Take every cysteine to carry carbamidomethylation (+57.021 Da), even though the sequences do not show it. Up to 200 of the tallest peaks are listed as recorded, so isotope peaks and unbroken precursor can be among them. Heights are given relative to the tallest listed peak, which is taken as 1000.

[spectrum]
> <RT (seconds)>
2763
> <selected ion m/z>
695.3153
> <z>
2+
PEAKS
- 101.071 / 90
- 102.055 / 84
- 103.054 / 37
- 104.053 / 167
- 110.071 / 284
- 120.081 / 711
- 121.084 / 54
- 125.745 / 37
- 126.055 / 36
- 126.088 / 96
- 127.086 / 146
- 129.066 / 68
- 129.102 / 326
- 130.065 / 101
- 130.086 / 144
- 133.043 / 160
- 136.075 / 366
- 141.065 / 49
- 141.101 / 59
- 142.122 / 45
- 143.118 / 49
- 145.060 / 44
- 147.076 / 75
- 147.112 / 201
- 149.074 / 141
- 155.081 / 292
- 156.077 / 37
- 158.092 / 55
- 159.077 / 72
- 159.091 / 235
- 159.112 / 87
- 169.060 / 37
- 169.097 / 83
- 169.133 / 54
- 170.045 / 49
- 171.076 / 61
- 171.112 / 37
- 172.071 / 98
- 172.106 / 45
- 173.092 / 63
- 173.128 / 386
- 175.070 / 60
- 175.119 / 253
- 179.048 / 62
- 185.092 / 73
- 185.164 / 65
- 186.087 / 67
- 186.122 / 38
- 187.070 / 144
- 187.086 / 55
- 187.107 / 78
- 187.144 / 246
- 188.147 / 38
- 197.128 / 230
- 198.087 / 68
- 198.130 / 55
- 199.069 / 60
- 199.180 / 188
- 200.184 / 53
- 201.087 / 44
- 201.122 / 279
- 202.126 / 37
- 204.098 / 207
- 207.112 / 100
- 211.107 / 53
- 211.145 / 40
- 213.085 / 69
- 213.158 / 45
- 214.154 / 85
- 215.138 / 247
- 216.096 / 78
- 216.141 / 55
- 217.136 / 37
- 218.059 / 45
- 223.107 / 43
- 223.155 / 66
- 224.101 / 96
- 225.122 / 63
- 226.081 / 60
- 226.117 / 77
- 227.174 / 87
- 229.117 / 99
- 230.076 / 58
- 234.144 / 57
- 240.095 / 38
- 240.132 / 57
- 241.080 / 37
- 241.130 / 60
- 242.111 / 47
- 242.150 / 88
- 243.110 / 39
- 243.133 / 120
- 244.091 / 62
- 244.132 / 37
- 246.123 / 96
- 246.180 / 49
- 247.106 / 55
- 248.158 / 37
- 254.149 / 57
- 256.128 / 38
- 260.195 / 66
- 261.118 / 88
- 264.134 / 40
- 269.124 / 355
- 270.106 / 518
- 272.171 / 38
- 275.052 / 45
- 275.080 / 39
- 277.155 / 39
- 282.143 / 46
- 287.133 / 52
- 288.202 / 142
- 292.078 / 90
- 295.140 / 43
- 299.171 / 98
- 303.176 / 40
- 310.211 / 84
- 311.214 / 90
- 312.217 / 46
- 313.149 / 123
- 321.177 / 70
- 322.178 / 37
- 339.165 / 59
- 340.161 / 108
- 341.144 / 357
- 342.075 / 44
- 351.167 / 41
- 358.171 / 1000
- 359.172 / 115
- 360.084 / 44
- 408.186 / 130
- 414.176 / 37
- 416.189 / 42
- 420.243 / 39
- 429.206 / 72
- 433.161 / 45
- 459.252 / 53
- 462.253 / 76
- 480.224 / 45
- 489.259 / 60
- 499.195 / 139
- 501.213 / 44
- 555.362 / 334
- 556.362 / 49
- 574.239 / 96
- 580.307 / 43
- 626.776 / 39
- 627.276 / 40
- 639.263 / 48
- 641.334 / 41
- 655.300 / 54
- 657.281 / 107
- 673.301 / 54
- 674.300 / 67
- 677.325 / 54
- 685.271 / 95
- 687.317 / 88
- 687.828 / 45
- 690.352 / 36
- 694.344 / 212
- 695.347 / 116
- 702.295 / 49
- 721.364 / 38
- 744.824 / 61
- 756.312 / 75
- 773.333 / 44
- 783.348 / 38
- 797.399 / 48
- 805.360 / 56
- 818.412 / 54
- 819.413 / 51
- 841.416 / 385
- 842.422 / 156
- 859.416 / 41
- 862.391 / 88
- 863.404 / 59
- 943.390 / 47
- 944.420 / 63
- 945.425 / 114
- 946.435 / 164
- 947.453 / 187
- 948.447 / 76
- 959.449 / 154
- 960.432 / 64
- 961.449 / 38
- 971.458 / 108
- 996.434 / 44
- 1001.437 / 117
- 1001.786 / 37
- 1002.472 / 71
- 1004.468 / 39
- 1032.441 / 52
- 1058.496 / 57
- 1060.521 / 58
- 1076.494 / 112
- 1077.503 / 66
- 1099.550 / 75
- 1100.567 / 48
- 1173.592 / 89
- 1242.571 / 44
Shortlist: {"QLGCGWATSAPGNA": "90%"}
PTMs: only the fixed ones | Elemental formula: C58H88N18O20S | Share of listed intensity explained: 18% | Bond coverage: 8 of 13 | Measured neutral mass: 1388.616 Da
Fragment assignments: a1 at 101.071 | immonium C(cam) at 133.043 | immonium W at 159.091 | y2-H2O at 186.087 | y2-NH3 at 187.070 | y2 at 204.098 | a2 at 214.154 | b2-NH3 at 225.122 | b2 at 242.150 | y3-H2O at 243.110 | y3-NH3 at 244.091 | y3 at 261.118 | b3-NH3 at 282.143 | b3 at 299.171 | y4-H2O at 340.161 | y4-NH3 at 341.144 | y4 at 358.171 | y4+i at 359.172 | y5 at 429.206 | b5-NH3 at 499.195 | b6-NH3 at 685.271 | b6 at 702.295 | b7-NH3 at 756.312 | b7 at 773.333 | b10 at 1032.441

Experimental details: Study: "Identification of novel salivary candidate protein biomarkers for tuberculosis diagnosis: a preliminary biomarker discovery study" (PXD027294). Origin (species): Homo sapiens. Proteins were subjected to digestion with trypsin. Mass spectrometer: Q Exactive. Fragmentation method: HCD.